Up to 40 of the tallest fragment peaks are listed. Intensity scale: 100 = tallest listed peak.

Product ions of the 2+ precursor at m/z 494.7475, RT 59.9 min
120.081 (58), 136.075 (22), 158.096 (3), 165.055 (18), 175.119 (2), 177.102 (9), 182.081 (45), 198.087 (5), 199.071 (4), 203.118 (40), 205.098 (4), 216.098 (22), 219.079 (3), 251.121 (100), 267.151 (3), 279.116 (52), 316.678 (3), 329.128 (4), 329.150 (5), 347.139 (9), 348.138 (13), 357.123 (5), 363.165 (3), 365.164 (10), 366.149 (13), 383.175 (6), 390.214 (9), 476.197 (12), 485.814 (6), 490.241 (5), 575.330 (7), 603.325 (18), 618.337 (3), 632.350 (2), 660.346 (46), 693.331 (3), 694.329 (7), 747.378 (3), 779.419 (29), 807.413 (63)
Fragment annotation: 182.081 [y1 +Y], 329.150 [y2 +F], 490.241 [b4], 603.325 [b5 +I], 660.346 [b6 +G], 807.413 [b7 +F], 575.330 [a5], 632.350 [a6], 779.419 [a7], 120.081 [immonium F], 136.075 [immonium Y]
Putative IDs:
  FRDAIGFY (0.95)
PTMs: none; Calculated monoisotopic mass: 987.4814 Da; Error: -1.0 ppm; Bonds covered: 4 of 7; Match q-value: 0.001; Specificity: one end was not made by the enzyme; Residues whose order the peaks leave open: F1-A4

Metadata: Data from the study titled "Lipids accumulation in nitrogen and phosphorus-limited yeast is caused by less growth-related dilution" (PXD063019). Species listed for the study: Yarrowia lipolytica and Rhodotorula toruloides. Conditions of this sample: strain: IFO0880; material: cells; method: label-free data-dependent acquisition, Orbitrap Fusion Lumos. The peptides come from proteins digested with trypsin. Peptides were fragmented with HCD.